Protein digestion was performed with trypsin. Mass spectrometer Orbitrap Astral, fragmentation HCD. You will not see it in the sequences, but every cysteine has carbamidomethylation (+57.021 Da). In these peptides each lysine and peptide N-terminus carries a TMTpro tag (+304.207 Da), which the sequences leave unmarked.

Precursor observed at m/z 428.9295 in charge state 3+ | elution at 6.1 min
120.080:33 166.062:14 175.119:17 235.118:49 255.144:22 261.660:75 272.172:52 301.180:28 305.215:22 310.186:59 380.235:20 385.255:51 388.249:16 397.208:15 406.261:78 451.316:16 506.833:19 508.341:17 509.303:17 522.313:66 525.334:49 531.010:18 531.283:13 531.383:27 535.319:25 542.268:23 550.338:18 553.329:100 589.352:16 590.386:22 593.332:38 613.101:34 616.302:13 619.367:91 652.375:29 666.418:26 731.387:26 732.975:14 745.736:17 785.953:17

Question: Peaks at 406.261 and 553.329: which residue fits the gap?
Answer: A difference of 147.068 is observed; it matches phenylalanine (F), residue mass 147.068.

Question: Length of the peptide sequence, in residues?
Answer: It has 8 residues.

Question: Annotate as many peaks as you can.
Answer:
553.329  b2
619.367  y5
406.261  b1
261.660  y4 2+
522.313  y4
310.186  y5 2+
272.172  y2
385.255  y3
525.334  a2
235.118  internal PH
120.080  Imm-F
666.418  b3
535.319  b2-H2O
255.144  y2-NH3
305.215  cleaved tag
175.119  y1

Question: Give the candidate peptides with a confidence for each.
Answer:
#1 TFLPHLPR (near certain)

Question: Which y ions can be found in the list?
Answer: y1, y2, y3, y4 and y5.